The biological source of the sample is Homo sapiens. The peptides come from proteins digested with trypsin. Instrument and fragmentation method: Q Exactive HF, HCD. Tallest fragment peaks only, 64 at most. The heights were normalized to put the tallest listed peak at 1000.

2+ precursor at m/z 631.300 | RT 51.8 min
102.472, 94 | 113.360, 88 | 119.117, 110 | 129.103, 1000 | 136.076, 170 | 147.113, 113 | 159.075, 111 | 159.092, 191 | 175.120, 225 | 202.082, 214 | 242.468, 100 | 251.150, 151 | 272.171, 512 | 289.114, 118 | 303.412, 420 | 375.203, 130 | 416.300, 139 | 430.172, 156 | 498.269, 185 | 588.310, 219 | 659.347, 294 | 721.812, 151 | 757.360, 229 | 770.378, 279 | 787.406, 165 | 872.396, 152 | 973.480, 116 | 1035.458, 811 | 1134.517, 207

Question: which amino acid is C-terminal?
K = lysine.

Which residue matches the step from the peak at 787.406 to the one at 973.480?
The distance between the peaks is 186.074, which fits the residue mass of tryptophan (W), 186.079.

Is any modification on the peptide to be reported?
None to report.

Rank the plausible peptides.
SNSWQGNLGGNK
Conf.: very high, 99%

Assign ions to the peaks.
129.103 [y1-H2O], 147.113 [y1], 159.092 [imm(W)], 202.082 [b2], 289.114 [b3], 375.203 [y4], 659.347 [y7], 770.378 [y8-NH3], 787.406 [y8], 973.480 [y9]

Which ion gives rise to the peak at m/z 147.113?
The peak at m/z 147.113 is the ion y1, which here means the last residue (K), charge 1+.

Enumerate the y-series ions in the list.
y1, y4, y7, y8 and y9.